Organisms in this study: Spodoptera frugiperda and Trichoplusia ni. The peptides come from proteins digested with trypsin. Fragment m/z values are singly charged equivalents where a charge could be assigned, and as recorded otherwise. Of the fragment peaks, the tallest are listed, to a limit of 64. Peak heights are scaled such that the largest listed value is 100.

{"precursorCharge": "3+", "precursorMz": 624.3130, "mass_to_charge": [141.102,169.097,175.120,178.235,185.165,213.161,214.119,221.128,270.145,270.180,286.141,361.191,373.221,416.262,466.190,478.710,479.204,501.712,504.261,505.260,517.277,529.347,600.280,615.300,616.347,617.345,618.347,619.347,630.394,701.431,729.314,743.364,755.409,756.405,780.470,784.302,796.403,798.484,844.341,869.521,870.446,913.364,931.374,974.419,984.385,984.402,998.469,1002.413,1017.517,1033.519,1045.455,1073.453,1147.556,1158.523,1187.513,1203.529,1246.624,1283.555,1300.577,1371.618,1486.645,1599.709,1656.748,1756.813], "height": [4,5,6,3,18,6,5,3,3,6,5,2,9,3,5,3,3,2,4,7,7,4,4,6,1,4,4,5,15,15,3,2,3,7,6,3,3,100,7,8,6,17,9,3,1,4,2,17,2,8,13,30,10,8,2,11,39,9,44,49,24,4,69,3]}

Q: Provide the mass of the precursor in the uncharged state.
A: The m/z less the proton mass (1.00728), all multiplied by 3, is 1869.917 Da.

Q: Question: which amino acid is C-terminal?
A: That is arginine (R).

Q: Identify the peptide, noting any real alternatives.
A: AQREDEDSAAPATLLQR (99%)

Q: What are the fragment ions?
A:
y1: 175.120
y3: 416.262
y4: 529.347
y5: 630.394
y6: 701.431
y7: 798.484
y8: 869.521
b5: 600.280
b6: 729.314
b7: 844.341
b8: 931.374
b8++: 466.190
b9: 1002.413
b9++: 501.712
b10: 1073.453
y7-H2O: 780.470
b8-H2O: 913.364
b9-H2O: 984.402
a9: 974.419
a10: 1045.455
int. PAT: 270.145

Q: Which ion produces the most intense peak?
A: m/z 798.484 represents y7, namely the last 7 residues (PATLLQR), charge 1+.

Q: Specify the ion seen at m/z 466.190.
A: m/z 466.190 corresponds to b8++, i.e. the first 8 residues (AQREDEDS), charge 2+.